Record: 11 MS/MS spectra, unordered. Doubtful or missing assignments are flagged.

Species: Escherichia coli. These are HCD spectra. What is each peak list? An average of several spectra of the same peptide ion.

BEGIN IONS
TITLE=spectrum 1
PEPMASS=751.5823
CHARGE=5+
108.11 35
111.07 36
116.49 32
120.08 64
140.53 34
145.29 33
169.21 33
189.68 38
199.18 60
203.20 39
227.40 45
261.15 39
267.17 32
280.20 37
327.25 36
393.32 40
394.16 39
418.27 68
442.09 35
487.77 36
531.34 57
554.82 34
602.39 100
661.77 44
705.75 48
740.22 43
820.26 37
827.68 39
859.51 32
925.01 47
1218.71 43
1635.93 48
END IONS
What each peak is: immonium F at 120.08; b2 at 261.15; y4 at 418.27; y5 at 531.34; y6 at 602.39
Match: IFATM[+15.9949]IDNMDQGVLVVDADNRVQFVN[+0.9840]QTALKTLG - 0.15; IFATM[+15.9949]IDNMDQGVLVVDADN[+0.9840]RVQFVNQTALKTLG - 0.15; IFATM[+15.9949]IDN[+0.9840]MDQGVLVVDADNRVQFVNQTALKTLG - 0.15; IFATMIDN[+0.9840]M[+15.9949]DQGVLVVDADNRVQFVNQTALKTLG - 0.15

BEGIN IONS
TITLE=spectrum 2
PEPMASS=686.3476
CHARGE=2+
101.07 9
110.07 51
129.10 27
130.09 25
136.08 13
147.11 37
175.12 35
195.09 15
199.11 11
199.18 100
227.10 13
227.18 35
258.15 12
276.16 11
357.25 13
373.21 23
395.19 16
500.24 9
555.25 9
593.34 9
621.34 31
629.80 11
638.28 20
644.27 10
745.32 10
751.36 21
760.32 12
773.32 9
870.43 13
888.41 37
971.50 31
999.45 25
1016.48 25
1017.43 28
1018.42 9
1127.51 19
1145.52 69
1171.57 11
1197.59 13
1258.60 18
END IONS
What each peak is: immonium Q at 101.07; immonium H at 110.07; y1-H2O at 129.10; y1-NH3 at 130.09; y1 at 147.11; int(PE-CO) at 199.11; a2 at 199.18; int(PE) at 227.10; b2 at 227.18; y2-H2O at 258.15; y2 at 276.16; y3 at 373.21; y10++ at 629.80; y5 at 638.28; y6 at 751.36; y7 at 888.41; y8 at 1016.48; y9-H2O at 1127.51; y9 at 1145.52; y10 at 1258.60
Match: IIEQHINEPEK with a sodium ion in place of a proton (+21.982 Da) (unlocalised) - 0.99

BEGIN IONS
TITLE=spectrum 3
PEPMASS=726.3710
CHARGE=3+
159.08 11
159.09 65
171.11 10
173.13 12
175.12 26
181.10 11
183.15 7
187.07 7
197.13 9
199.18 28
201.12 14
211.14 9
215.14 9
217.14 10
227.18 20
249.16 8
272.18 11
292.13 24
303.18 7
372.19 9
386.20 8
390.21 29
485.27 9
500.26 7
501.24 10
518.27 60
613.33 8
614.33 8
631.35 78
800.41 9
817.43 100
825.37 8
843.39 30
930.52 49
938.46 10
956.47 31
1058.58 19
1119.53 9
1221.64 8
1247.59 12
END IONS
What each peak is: immonium W at 159.09; b2 at 171.11; y1 at 175.12; int(YQ) at 292.13; y2 at 303.18; int(GSQV) at 372.19; b4 at 386.20; y3 at 390.21; b5 at 485.27; y4-H2O at 500.26; y4-NH3 at 501.24; y4 at 518.27; b6 at 613.33; y5-NH3 at 614.33; y5 at 631.35; y6-NH3 at 800.41; y6 at 817.43; b8-H2O at 825.37; b8 at 843.39; y7 at 930.52; b9-H2O at 938.46; b9 at 956.47; y8 at 1058.58; b10 at 1119.53; y9 at 1221.64; b11 at 1247.59
Match: IGSQVQDDIYQLWLQSQR - 0.99
Backbone bonds with an ion: 14 of 17

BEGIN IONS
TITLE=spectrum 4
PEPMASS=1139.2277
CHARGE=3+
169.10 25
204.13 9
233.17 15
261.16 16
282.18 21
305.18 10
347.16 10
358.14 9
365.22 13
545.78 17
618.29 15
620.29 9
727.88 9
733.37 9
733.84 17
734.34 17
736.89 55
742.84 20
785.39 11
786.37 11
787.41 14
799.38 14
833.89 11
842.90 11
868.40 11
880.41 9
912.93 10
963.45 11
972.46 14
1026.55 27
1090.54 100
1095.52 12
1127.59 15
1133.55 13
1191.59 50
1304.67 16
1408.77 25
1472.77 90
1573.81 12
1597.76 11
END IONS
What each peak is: int(PA) at 169.10; y2 at 204.13; a2 at 233.17; b2 at 261.16; int(PAL) at 282.18; y3 at 305.18; int(SSAT) at 347.16; int(AGND) at 358.14; y10++ at 545.78; b6 at 618.29; y6 at 620.29; y14-H2O++ at 727.88; y7 at 733.37; b16-H2O++ at 733.84; b16-H2O++ M+1 at 734.34; y14++ at 736.89; b16++ at 742.84; b8 at 786.37; y15++ at 787.41; b17++ at 799.38; b18-H2O++ at 833.89; b18++ at 842.90; y8 at 880.41; b20-H2O++ at 912.93; b21-H2O++ at 963.45; b21++ at 972.46; y10-CH4SO at 1026.55; y10 at 1090.54; b11 at 1095.52; y11-CH4SO at 1127.59; parent-NH3+++ at 1133.55; y11 at 1191.59; y12 at 1304.67; y14-CH4SO at 1408.77; y14 at 1472.77; y15 at 1573.81; b17 at 1597.76
Match: IFAGNDPAHTATGSSGISSATPALTPLM[+15.9949]LDEATGK - 0.99
Backbone bonds with an ion: 17 of 34

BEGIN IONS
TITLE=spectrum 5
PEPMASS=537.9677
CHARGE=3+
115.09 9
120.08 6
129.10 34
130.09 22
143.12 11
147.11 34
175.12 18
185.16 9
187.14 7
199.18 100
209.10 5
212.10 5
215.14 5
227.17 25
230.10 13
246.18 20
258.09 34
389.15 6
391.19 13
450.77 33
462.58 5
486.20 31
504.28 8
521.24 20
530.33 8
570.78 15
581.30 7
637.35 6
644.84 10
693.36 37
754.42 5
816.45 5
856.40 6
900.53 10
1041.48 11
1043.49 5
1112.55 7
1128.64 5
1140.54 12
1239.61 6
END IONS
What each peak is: y1-H2O at 129.10; y1-NH3 at 130.09; y1 at 147.11; a2 at 199.18; b2 at 227.17; int(PC[+57.0215]-CO) at 230.10; y2 at 246.18; int(PC[+57.0215]) at 258.09; int(C[+57.0215]LD) at 389.15; y8++ at 450.77; y12+++ at 462.58; int(PC[+57.0215]LD) at 486.20; y5 at 530.33; y11++ at 644.84; y12++ at 693.36; y8 at 900.53; y10 at 1128.64
Match: IIPC[+57.0215]LDVRDGQVVK - 0.99
Backbone bonds with an ion: 7 of 13

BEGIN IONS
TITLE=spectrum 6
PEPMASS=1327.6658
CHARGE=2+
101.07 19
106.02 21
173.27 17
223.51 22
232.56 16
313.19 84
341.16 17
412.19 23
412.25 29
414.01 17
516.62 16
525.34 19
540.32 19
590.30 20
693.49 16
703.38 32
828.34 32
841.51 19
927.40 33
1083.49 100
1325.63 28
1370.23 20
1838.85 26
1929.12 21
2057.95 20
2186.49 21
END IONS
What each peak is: immonium Q at 101.07; b3 at 313.19; y4 at 341.16; y5 at 412.19; b4 at 412.25; b5 at 540.32; b6 at 703.38; y8 at 828.34; y9 at 927.40; y11 at 1083.49; y13 at 1325.63; y18 at 1838.85
Match: IAQVQYLVDGLEEIGVVC[+57.0215]QQAGGHA - 0.90
Backbone bonds with an ion: 11 of 24

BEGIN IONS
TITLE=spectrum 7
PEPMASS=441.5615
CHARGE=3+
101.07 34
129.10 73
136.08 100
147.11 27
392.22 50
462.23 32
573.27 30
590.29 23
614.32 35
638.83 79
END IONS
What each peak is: immonium Q at 101.07; y1-H2O at 129.10; immonium Y at 136.08; y1 at 147.11; y4 at 462.23; y5-NH3 at 573.27; y5 at 590.29
Match: KALEYQQSNNK - 0.90
Backbone bonds with an ion: 3 of 10

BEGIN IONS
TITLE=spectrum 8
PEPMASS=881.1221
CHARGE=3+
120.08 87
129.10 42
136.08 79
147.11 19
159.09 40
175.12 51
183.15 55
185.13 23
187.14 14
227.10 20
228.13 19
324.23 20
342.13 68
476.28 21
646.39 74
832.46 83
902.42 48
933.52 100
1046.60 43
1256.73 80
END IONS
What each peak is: immonium W at 159.09; y1 at 175.12; a2 at 183.15; int(PE) at 227.10; b3 at 324.23; int(PED) at 342.13; y4 at 476.28; y6 at 646.39; y7 at 832.46; b7 at 902.42; y8 at 933.52; y9 at 1046.60; y11 at 1256.73
Match: IPIMTC[+57.0215]WPEDAAPLITWGLTVTR - 0.90
Backbone bonds with an ion: 9 of 22

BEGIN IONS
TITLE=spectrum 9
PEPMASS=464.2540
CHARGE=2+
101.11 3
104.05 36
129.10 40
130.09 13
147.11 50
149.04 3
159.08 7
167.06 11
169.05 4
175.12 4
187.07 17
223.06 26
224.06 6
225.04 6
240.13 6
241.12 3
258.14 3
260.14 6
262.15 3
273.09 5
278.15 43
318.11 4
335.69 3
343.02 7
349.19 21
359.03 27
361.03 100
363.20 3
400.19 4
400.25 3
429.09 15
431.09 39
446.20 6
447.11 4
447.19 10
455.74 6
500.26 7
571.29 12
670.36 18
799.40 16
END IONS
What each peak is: a1 at 101.11; y1 at 175.12; b2-H2O at 240.13; b2-NH3 at 241.12; b2 at 258.14; y2 at 262.15; y6++ at 335.69; y3 at 363.20; parent-NH3++ at 455.74; y4 at 500.26; y5 at 571.29; y6 at 670.36; y7 at 799.40
Match: KEVAHTSR - 0.99
Backbone bonds with an ion: 7 of 7

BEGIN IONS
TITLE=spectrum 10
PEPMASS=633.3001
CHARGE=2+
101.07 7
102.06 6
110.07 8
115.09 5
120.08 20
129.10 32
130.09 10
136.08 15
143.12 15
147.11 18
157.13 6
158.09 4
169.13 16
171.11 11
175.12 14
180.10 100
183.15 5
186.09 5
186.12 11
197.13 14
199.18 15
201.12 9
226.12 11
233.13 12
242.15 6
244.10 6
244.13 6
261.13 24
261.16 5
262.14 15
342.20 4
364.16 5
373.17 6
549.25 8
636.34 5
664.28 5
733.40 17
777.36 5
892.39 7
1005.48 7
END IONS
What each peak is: immonium E at 102.06; y1-H2O at 129.10; y1-NH3 at 130.09; y1 at 147.11; b2-CH4SO at 197.13; a2 at 233.13; y2-H2O at 244.13; b2 at 261.13; y2 at 262.14; int(IDL) at 342.20; y3-H2O at 373.17; y5 at 549.25; y6 at 664.28; y7 at 777.36; y8 at 892.39; y9 at 1005.48
Match: IM[+15.9949]IDLDGTEN[+0.9840]K - 0.99
Backbone bonds with an ion: 7 of 10

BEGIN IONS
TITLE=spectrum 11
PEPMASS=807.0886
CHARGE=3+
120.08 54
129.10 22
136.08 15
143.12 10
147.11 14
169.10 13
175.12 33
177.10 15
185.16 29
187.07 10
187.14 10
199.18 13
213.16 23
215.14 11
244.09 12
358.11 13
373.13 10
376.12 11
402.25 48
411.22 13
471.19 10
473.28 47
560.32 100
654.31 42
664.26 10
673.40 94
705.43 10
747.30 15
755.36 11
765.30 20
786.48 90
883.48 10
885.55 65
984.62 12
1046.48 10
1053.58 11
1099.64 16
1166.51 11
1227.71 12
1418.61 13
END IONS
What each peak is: immonium F at 120.08; y1-H2O at 129.10; y1 at 147.11; a2 at 185.16; b2 at 213.16; y7 at 705.43
Match: IVGIHGIGFGMDEM[+15.9949]LQGFAVALK - 0.45; IVGIHGIGFGM[+15.9949]DEMLQGFAVALK - 0.15